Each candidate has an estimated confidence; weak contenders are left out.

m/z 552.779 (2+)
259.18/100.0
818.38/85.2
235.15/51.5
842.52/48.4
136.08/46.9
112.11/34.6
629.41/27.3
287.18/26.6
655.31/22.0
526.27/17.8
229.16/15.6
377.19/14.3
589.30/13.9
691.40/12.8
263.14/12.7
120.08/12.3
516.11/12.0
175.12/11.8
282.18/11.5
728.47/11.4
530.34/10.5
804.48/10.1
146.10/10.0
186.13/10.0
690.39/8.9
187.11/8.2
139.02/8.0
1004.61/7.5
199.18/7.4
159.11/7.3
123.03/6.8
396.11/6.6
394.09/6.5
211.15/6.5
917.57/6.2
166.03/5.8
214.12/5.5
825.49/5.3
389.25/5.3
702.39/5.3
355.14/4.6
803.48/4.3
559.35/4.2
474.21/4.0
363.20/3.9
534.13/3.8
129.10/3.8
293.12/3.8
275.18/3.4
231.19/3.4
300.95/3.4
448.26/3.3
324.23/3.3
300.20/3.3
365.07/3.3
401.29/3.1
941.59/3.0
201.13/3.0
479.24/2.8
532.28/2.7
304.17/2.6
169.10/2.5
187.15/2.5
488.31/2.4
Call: [Delta:H(2)C(2)]-FLYEYSTR
Certainty: moderate
Other possibilities: none
Interpreted peaks: 175.12 y1, 363.20 y3, 526.27 y4, 655.31 y5, 818.38 y6, 287.18 b2, 146.10 a1, 259.18 a2, 293.12 internal-YE, 120.08 imm. F, 136.08 imm. Y

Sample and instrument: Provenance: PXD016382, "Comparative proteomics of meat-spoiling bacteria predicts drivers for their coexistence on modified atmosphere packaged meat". Experimental condition: material: bacterial cells; medium: meat simulation medium; time: exponential growth phase. Peptides were produced with trypsin as the protease. Fragmentation by HCD; spectra measured on Q Exactive HF-X.